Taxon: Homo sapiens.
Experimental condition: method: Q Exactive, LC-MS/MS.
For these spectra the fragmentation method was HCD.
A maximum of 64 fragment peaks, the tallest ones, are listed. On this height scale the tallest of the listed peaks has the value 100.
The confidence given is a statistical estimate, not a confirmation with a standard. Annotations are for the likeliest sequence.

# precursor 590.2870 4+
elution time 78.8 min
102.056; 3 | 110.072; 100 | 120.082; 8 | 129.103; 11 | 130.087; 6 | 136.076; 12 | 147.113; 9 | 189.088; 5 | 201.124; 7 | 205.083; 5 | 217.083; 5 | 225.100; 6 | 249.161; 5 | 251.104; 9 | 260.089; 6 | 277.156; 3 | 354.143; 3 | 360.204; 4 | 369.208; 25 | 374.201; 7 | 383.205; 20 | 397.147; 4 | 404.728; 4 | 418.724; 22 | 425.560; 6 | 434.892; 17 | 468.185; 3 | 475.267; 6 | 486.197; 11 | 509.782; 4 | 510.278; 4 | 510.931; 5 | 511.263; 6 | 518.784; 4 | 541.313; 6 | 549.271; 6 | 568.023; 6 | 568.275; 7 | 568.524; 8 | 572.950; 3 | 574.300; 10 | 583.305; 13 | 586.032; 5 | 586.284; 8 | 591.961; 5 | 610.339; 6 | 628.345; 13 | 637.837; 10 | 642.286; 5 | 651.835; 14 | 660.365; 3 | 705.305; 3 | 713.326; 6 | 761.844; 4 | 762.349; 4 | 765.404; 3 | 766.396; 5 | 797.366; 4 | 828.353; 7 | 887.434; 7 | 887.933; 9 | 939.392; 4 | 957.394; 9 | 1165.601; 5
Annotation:
110.07 Imm-H
418.72 b8++
383.21 b7++
434.89 b12+++
651.84 b12++
583.31 b11++
628.35 b6+
486.20 y5+
574.30 b11-H2O++
957.39 y10+
887.93 b17++ 13C
586.28 p-NH3++++ 13C
374.20 b7-H2O++
887.43 b17++
828.35 y9+
201.12 int IS
260.09 int SGD
549.27 b15+++
475.27 b9++
713.33 y8+
225.10 int SH
511.26 b14+++ 13C
610.34 b6-H2O+
541.31 b5+
510.93 b14+++
591.96 b17+++
586.03 p-NH3++++
1165.60 b11+
189.09 int SE-CO
205.08 y2+
642.29 y7+
217.08 int SE
762.35 y15++ 13C
797.37 y16++
518.78 b10++
761.84 y15++
939.39 y10-H2O+
397.15 int HSGD
509.78 b10-H2O++
354.14 int SEH
468.19 y5-H2O+
102.06 Imm-E
765.40 b7+
705.31 y14++
572.95 b16+++
Call: DGRVISHAISEHVEDAGVHSGDA, very high, 99%
Molecular formula: C97H152N32O37 | Error: +8.2 ppm | Bond coverage: 15 of 22 | Protein match: Carbamoyl-phosphate synthase [ammonia], mitochondrial (CPS1, P31327) | Protein positions: 1184-1206 | Order not fixed by the main ion series: D1-I5, H19-G21, D22-A23